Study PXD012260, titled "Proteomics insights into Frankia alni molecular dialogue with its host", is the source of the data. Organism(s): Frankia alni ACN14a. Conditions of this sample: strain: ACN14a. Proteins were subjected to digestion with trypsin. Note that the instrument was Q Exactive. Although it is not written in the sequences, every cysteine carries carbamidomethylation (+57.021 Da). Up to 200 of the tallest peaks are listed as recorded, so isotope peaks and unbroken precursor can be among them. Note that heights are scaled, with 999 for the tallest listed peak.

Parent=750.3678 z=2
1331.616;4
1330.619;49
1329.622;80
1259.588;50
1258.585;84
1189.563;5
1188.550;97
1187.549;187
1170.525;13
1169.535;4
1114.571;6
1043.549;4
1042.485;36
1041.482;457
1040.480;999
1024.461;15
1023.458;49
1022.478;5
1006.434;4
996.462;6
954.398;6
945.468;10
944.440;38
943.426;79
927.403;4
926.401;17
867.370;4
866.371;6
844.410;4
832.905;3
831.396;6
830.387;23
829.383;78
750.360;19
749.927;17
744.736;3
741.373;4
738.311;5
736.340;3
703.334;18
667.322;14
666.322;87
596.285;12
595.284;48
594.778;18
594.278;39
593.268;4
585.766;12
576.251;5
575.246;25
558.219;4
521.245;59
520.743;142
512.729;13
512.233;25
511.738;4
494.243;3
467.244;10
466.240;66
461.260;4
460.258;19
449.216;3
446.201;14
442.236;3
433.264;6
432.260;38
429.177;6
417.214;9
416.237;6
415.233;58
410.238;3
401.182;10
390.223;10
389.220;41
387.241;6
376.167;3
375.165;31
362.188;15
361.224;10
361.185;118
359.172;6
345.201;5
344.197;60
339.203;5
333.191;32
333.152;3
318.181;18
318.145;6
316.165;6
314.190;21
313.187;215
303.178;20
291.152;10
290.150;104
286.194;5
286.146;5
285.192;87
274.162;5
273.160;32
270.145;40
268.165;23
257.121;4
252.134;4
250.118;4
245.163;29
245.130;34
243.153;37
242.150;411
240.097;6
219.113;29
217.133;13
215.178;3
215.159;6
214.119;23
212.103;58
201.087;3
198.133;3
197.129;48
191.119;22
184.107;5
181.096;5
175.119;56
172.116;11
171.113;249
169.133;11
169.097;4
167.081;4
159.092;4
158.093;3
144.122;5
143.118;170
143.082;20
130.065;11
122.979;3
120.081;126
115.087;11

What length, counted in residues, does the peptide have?
Residues: 13.

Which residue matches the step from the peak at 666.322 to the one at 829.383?
The distance between the peaks is 163.061, which fits the residue mass of tyrosine (Y), 163.063.

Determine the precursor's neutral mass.
First m/z − 1.00728, then × 2: 1498.721 Da.

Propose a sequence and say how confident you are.
AVAAFPNYAEYQR
Assignment confidence: 99%

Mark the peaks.
175.119 = y1, 303.178 = y2, 466.240 = y3, 595.284 = y4, 666.322 = y5, 829.383 = y6, 943.426 = y7, 1040.480 = y8, 520.743 = y8²⁺, 1187.549 = y9, 594.278 = y9²⁺, 1258.585 = y10, 1329.622 = y11, 171.113 = b2, 242.150 = b3, 313.187 = b4, 460.258 = b5, 158.093 = y1-NH3, 449.216 = y3-NH3, 926.401 = y7-NH3, 1022.478 = y8-H2O, 1023.458 = y8-NH3, 511.738 = y8-H2O²⁺, 512.233 = y8-NH3²⁺, 1169.535 = y9-H2O, 1170.525 = y9-NH3, 585.766 = y9-NH3²⁺, 143.118 = a2, 285.192 = a4, 432.260 = a5, 115.087 = AA-CO internal, 143.082 = AA internal, 184.107 = PN-CO internal, 191.119 = AF-CO internal, 201.087 = AE internal, 212.103 = PN internal, 217.133 = FP-CO internal, 219.113 = AF internal, 245.130 = FP internal, 290.150 = AAF internal, 316.165 = AFP internal, 359.172 = FPN internal, 375.165 = PNY internal, 389.220 = VAAF internal, 446.201 = PNYA internal, 575.246 = PNYAE internal, 738.311 = PNYAEY internal, 120.081 = Imm-F, 144.122 = a2+i, 172.116 = b2+i, 243.153 = b3+i, 286.194 = a4+i, 291.152 = AAF internal+i, 314.190 = b4+i, 376.167 = PNY internal+i, 390.223 = VAAF internal+i, 433.264 = a5+i, 461.260 = b5+i, 467.244 = y3+i, 512.729 = y8-NH3²⁺+i, 521.245 = y8²⁺+i, 576.251 = PNYAE internal+i, 594.778 = y9²⁺+i, 596.285 = y4+i, 667.322 = y5+i, 830.387 = y6+i, 831.396 = y6+2i, 927.403 = y7-NH3+i, 1024.461 = y8-NH3+i, 1041.482 = y8+i, 1042.485 = y8+2i, 1188.550 = y9+i, 1189.563 = y9+2i, 1259.588 = y10+i, 1330.619 = y11+i, 1331.616 = y11+2i

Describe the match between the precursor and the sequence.
Against the calculated m/z of 750.3675, the error is +0.4 ppm.

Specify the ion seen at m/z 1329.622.
You are looking at y11 at m/z 1329.622, which corresponds to the last 11 residues (AAFPNYAEYQR), charge 1+.

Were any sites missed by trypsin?
No missed sites.